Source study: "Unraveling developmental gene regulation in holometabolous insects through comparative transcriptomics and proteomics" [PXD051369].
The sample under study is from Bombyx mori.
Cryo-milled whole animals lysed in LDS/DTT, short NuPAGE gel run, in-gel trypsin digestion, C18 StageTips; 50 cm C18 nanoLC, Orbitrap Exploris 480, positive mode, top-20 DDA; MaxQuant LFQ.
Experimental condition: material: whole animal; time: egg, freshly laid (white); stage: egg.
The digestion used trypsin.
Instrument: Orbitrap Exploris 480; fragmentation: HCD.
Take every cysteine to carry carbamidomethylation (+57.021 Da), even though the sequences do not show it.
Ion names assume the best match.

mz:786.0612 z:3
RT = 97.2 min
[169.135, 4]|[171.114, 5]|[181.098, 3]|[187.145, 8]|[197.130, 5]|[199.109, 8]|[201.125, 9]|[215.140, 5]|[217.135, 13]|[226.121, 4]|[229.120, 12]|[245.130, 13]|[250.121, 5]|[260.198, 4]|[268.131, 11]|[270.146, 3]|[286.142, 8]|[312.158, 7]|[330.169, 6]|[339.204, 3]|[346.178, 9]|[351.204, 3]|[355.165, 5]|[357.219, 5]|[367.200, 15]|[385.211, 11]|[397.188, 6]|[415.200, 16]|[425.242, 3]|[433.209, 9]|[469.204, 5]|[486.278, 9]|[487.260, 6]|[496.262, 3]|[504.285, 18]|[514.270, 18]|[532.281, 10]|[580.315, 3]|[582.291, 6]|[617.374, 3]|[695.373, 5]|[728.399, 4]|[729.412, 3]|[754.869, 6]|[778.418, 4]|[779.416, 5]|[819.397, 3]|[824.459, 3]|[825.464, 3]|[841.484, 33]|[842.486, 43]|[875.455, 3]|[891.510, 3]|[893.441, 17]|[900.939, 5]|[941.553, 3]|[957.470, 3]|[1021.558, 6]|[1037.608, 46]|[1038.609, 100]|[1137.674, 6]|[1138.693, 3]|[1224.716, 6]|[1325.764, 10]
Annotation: y3 +GFK (351.20); y5 +TQ (580.32); y8 +PTD (893.44); y14^2 (819.40); y15^2 +Y (900.94); y16^2 +I (957.47); b2 +VE (229.12); b3 +T (330.17); b3-H2O (312.16); b4-H2O (425.24); a2 (201.13)
Best candidate: VETIIYMEDQLKPTDTQGFK
Confidence: 0.90
Formula: C105H166N24O35S
Cleavages seen: 8 of 19
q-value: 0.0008
Neutral mass: 2355.162 Da